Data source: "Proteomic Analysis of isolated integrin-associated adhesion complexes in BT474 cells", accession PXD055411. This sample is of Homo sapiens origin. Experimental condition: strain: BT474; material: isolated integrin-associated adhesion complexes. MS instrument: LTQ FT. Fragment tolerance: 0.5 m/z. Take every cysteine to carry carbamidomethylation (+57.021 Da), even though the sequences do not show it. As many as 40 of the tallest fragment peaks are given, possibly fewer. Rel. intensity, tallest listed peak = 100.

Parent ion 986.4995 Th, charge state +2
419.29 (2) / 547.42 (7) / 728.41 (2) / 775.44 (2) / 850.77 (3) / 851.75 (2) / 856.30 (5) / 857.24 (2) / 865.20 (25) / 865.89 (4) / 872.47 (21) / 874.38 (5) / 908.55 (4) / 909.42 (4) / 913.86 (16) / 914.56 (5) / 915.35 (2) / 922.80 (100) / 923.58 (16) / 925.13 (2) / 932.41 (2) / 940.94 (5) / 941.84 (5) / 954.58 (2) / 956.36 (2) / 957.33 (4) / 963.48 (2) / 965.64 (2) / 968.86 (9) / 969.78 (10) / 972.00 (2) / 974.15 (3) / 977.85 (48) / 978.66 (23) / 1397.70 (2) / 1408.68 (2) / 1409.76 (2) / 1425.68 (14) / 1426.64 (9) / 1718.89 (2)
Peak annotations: nothing assigned
Interpretation: no peptide assigned